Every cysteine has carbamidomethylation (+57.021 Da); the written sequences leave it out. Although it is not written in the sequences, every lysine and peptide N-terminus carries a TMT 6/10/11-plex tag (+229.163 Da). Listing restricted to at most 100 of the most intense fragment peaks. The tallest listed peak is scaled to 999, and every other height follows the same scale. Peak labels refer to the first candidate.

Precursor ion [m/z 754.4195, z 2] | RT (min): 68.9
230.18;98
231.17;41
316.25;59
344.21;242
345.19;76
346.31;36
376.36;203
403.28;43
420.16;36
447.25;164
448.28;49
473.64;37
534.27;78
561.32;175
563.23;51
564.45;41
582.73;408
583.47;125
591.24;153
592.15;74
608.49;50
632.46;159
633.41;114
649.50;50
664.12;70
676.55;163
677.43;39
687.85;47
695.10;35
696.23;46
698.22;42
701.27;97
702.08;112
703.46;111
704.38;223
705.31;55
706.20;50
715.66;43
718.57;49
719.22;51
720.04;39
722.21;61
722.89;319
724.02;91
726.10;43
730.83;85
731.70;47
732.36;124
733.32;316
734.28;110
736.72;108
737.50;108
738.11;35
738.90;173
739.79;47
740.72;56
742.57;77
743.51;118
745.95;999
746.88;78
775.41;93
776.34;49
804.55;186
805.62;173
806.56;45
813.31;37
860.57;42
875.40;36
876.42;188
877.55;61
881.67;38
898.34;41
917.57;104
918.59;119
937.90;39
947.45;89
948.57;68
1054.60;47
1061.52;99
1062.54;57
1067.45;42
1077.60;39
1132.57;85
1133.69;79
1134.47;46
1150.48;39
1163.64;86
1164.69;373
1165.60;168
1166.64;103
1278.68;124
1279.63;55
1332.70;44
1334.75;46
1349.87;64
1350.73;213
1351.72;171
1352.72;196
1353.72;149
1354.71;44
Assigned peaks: y1 +K = 376.36, y2 +A = 447.25, y3 +N = 561.32, y4 +A = 632.46, y5 +T = 733.32, y6 +A = 804.55, y7 +L = 917.57, y8 +C = 1077.60, y9 +S = 1164.69, y9++ = 582.73, b1 +N = 344.21, b3 +SC = 591.24, b4 +L = 704.38, b5 +A = 775.41, b6 +T = 876.42, b7 +A = 947.45, b8 +N = 1061.52, b9 +A = 1132.57, a1 = 316.25, a2 = 403.28, a3 = 563.23, y2 M+1 = 448.28, b3 M+1 = 592.15, b4 M+1 = 705.31, y5 M+1 = 734.28, b5 M+1 = 776.34, b6 M+1 = 877.55, b7 M+1 = 948.57, b8 M+1 = 1062.54, y9 M+1 = 1165.60
Best hit: NSCLATANAK, very strong
Molecular formula: C57[13C]8H112N16[15N]2O20S; Error: +1.0 ppm; Bonds covered: 9 of 9; Neutral mass: 1506.824 Da; Order taken from the database: none

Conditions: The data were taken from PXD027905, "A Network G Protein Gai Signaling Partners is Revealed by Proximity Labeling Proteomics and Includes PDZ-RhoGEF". Sample source (organism): Homo sapiens. The sample was digested using trypsin. Setup: Orbitrap Fusion, CID. The fragment scans are low resolution (about ±0.5 m/z).